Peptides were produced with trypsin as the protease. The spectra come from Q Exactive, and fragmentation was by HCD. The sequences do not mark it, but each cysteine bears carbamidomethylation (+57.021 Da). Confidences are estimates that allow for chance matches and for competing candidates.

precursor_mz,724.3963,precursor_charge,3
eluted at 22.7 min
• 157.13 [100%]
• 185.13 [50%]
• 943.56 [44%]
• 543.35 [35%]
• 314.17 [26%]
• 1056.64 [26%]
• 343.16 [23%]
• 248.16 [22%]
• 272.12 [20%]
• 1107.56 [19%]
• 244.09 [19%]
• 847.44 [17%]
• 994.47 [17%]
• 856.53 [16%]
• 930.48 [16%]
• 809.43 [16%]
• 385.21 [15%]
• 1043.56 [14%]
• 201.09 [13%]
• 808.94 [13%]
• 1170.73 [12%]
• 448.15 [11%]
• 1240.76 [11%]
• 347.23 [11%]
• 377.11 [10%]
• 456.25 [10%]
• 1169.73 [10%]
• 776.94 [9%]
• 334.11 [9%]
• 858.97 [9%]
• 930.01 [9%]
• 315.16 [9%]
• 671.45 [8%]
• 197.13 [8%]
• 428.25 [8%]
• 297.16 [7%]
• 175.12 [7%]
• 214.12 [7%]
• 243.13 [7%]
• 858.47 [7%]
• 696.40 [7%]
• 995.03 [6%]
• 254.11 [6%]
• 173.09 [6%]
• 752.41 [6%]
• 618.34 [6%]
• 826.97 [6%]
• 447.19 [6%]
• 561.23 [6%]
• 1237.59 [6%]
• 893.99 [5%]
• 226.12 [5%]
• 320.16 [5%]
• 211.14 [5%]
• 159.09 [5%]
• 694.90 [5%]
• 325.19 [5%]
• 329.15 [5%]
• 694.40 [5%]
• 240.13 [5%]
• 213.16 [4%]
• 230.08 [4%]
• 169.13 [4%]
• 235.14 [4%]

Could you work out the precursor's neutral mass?
2170.167 Da; that is (m/z − 1.00728) times 3.

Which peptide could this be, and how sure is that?
AIEAAVNDM(+15.99)ALISGQKPVVTK
Estimated confidence: very high, 99%

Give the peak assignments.
157.13 [a2], 169.13 [int. PV-CO], 173.09 [int. EA-CO], 185.13 [b2], 197.13 [int. PV], 201.09 [int. EA], 214.12 [int. VN], 230.08 [int. ND], 243.13 [int. IE], 248.16 [y2], 254.11 [int. EAA-H2O], 272.12 [int. EAA], 314.17 [b3], 329.15 [int. VND], 334.11 [int. DM(+15.99)A], 347.23 [y3], 377.11 [int. NDM(+15.99)], 385.21 [b4], 428.25 [a5], 447.19 [int. DM(+15.99)AL], 448.15 [int. NDM(+15.99)A], 456.25 [b5], 543.35 [y5], 671.45 [y6], 694.40 [y13^2+], 694.90 [y13^2+ iso1], 776.94 [y15-CH4SO^2+], 808.94 [y15^2+], 809.43 [y15^2+ iso1], 856.53 [y8], 858.47 [y16^2+], 858.97 [y16^2+ iso1], 893.99 [y17^2+], 943.56 [y9], 1056.64 [y10], 1169.73 [y11], 1170.73 [y11 iso1], 1240.76 [y12]

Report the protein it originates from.
Large ribosomal subunit protein uL5 (rplE, A3DJI4, Acetivibrio thermocellus), residues 51 to 71.

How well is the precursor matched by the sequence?
We calculate m/z 724.3962, so the error is +0.1 ppm.